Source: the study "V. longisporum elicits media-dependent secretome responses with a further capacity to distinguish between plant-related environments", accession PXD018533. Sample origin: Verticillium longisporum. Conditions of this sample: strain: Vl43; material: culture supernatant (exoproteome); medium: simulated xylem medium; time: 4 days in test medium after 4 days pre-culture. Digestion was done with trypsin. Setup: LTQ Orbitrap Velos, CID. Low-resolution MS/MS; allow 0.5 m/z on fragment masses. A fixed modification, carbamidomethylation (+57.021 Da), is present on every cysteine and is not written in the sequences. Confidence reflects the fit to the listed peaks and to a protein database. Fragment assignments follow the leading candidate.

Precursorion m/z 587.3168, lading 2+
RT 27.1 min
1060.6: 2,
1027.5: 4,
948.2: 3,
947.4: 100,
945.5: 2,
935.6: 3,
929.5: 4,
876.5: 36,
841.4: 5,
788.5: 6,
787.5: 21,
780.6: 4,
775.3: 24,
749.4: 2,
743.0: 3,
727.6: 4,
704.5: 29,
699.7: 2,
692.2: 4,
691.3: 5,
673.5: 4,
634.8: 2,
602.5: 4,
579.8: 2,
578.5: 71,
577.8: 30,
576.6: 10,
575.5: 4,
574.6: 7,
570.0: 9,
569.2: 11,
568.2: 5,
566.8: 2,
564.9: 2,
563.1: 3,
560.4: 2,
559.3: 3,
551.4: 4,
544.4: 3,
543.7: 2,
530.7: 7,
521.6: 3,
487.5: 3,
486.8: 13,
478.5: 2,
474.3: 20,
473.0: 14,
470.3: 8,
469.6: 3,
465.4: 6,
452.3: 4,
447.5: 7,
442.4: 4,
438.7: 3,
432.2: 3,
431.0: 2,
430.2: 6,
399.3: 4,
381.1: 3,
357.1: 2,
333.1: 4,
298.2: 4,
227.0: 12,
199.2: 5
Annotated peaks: 199.2 (a2) | 227.0 (b2) | 298.2 (b3) | 333.1 (y2) | 381.1 (b4-18) | 399.3 (b4) | 447.5 (y3) | 452.3 (b5-18) | 470.3 (b5) | 474.3 (y8(2+)) | 559.3 (y4-17) | 576.6 (y4) | 578.5 (precursor-18(2+)) | 704.5 (y5) | 727.6 (b7) | 775.3 (y6) | 841.4 (b8) | 876.5 (y7) | 929.5 (y8-18) | 947.4 (y8) | 1027.5 (b9) | 1060.6 (y9)
Peptide call: ILATAQENWK
Confidence in the match: 99%
Precursor error: +0.1 ppm
Matched intensity: 62%
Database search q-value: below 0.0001